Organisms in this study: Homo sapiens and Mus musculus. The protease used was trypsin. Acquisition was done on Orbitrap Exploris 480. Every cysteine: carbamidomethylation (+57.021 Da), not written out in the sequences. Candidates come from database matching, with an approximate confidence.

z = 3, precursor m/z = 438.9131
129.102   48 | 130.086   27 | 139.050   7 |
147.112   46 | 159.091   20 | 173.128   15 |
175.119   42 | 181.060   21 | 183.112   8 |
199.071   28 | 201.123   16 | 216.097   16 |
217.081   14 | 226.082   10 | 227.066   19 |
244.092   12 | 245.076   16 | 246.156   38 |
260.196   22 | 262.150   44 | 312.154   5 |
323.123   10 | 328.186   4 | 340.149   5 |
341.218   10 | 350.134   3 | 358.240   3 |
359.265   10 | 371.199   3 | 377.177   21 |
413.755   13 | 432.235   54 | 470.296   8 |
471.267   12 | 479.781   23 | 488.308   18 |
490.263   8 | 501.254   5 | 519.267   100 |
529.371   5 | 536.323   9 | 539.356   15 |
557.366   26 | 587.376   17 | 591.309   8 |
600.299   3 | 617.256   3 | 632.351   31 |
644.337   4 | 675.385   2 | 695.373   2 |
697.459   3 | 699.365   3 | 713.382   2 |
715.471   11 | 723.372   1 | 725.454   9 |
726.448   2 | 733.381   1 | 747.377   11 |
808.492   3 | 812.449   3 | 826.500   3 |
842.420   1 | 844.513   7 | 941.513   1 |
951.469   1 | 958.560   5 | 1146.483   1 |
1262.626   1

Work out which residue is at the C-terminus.
Lysine, written K.

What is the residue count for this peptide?
It contains 11 residues.

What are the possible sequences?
{"NELNEKVEVLK": "high"}

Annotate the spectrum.
129.102 -> y1-H2O | 130.086 -> y1-NH3 | 147.112 -> y1 | 216.097 -> a2 | 226.082 -> b2-H2O | 227.066 -> b2-NH3 | 244.092 -> b2 | 260.196 -> y2 | 328.186 -> internal VEV | 340.149 -> b3-NH3 | 358.240 -> y6^2+ | 359.265 -> y3 | 413.755 -> y7-H2O^2+ | 470.296 -> y4-H2O | 471.267 -> y8-NH3^2+ | 479.781 -> y8^2+ | 488.308 -> y4 | 519.267 -> b9-H2O^2+ | 536.323 -> y9^2+ | 587.376 -> y5 | 697.459 -> y6-H2O | 715.471 -> y6 | 826.500 -> y7-H2O | 844.513 -> y7 | 958.560 -> y8

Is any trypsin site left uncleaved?
The enzyme failed to cut after K6, giving a count of 1.

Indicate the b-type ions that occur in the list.
b2.

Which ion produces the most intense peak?
That's b9-H2O^2+ at m/z 519.267, in other words the first 9 residues (NELNEKVEV), charge 2+ after loss of water.